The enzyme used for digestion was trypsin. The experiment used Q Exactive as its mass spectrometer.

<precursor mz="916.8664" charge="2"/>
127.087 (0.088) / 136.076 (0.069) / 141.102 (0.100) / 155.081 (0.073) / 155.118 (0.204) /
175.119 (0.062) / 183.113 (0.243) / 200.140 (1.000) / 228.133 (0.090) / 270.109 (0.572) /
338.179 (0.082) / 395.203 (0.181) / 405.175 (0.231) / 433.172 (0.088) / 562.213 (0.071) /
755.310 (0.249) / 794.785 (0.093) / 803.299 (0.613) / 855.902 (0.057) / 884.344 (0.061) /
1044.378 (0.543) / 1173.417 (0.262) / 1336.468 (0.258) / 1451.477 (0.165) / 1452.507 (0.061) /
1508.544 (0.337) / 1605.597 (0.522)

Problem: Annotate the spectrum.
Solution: y1 +R (175.12), y2 +Y (338.18), y3 +G (395.20), y6 +C(+57.02)AE (755.31), y7 +E (884.34), y8 +C(+57.02) (1044.38), y9 +E (1173.42), y10 +Y (1336.47), y12 +GD (1508.54), y13 +P (1605.60), y13++ (803.30), b2 +NI (228.13), y13-NH3++ (794.79), a2 (200.14), PG-CO internal (127.09), PG internal (155.08), PGD internal (270.11), PGDY internal (433.17), PGDYE internal (562.21), imm. Y (136.08)

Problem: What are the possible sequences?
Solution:
#1 NIPGDYEC(+57.02)EC(+57.02)AEGYR - 0.99

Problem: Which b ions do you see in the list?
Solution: b2.

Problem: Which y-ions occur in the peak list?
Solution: y1, y2, y3, y6, y7, y8, y9, y10, y12 and y13.

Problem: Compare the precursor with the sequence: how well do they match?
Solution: The error is +2.2 ppm, given a calculated m/z of 916.8644.